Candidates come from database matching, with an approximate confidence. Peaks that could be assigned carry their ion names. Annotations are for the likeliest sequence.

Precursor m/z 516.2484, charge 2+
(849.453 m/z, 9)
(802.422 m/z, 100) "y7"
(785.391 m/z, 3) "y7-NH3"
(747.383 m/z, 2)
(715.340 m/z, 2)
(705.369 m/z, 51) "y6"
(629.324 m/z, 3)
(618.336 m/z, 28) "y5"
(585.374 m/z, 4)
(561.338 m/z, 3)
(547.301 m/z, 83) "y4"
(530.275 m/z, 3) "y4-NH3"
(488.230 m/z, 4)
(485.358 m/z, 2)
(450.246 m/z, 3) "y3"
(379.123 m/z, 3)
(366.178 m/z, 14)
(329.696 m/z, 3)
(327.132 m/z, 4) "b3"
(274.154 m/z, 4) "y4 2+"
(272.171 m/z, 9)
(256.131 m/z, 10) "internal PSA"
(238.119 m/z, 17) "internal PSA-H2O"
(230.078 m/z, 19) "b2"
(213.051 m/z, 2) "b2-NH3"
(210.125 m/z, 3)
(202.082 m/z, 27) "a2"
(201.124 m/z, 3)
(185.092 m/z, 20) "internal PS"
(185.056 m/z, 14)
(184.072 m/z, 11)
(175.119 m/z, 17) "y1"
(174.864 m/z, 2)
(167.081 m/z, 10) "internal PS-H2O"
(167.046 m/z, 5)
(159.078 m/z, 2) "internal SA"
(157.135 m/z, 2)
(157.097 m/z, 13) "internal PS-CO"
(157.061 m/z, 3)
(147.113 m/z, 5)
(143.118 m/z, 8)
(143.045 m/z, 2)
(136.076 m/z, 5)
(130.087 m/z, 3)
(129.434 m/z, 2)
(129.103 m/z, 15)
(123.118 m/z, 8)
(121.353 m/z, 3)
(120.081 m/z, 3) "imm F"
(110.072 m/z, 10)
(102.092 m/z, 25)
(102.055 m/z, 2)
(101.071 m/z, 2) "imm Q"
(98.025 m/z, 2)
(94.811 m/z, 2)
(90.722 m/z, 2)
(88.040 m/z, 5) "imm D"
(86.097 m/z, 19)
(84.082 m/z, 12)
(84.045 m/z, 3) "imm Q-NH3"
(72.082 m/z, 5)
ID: NDPSAPFQR
Estimated probability: 0.99
Formula: C44H66N14O15; Mass error: -0.9 ppm; Share of listed intensity explained: 65%; Bonds covered: 6 of 8; Taxon: Verticillium dahliae; Precursor neutral mass: 1030.482 Da

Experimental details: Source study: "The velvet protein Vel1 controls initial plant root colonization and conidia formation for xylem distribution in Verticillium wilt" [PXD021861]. Species of origin: Verticillium dahliae JR2. Sample details: strain: JR2; material: mycelium; medium: potato dextrose medium; time: 72 h growth; extract: GFP-Trap affinity pull-down. The enzyme used for digestion was trypsin. Spectrometer: Q Exactive HF. Fragment m/z values are singly charged equivalents where a charge could be assigned, and as recorded otherwise.